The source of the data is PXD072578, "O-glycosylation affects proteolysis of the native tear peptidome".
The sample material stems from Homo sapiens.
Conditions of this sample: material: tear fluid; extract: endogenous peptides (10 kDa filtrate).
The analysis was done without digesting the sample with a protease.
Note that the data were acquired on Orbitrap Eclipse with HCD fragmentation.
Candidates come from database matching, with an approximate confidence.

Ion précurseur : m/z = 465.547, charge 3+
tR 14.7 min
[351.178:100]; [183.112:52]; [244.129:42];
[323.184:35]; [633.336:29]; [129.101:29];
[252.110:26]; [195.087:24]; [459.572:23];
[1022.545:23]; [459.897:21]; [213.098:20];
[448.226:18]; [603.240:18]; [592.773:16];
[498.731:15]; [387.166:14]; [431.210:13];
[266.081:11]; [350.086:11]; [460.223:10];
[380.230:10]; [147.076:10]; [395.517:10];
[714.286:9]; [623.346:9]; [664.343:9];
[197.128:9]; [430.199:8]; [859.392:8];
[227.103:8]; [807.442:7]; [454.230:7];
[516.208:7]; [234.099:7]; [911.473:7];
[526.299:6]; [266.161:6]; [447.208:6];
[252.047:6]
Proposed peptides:
- (pyro)-QVSTHKQSESSHG (99%)
PTMs: cyclisation to pyroglutamate on the N-terminus
Bond coverage: 8 of 12
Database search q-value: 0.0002
From protein: Filaggrin (FLG, P20930)
Precursor neutral mass: 1393.619 Da
Marked peaks:
183.112,a2
195.087,y2-H2O
213.098,y2
387.166,y4
395.517,y11³⁺
430.199,y8²⁺
431.210,b8-H2O²⁺
498.731,y9²⁺
516.208,y5
592.773,y11²⁺
603.240,y6
664.343,b6
859.392,y8